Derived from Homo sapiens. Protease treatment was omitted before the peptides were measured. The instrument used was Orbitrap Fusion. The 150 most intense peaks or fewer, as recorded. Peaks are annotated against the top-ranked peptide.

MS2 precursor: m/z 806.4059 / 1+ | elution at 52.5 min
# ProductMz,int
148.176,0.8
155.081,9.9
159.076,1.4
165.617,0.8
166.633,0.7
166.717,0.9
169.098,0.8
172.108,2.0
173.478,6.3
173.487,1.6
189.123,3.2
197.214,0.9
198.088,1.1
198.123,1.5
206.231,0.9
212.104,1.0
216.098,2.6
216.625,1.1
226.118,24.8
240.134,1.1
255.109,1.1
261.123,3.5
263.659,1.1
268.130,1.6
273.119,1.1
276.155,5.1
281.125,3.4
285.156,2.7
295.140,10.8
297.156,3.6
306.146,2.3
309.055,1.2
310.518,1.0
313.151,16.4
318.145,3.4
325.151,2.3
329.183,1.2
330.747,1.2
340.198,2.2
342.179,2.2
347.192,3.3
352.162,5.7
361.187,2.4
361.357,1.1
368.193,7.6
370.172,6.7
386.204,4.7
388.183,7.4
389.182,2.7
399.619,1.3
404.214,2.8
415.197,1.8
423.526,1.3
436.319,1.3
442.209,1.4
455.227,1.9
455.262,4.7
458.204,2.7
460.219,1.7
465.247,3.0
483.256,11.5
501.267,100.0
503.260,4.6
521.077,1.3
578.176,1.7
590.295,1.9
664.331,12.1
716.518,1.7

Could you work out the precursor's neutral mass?
The value is 805.399 Da, the product of (m/z − 1.00728) and 1.

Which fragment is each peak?
int PG = 155.081, int AS = 159.076, y2 = 189.123, int GAS-H2O = 198.088, int GAS = 216.098, int PGA = 226.118, int YP = 261.123, int GASG = 273.119, y3 = 276.155, b3 = 306.146, int PGAS = 313.151, int YPG = 318.145, y4-H2O = 329.183, y4 = 347.192, int PGASG = 370.172, y5-H2O = 386.204, int AYPG = 389.182, y5 = 404.214, b5-H2O = 442.209, b5 = 460.219, y6-H2O = 483.256, y6 = 501.267, y7 = 664.331

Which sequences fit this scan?
AAYPGASGL, 98%

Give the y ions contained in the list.
y2, y3, y4, y5, y6 and y7.

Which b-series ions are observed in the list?
b3 and b5.

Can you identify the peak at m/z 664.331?
m/z 664.331 is y7: the last 7 residues (YPGASGL), charge 1+.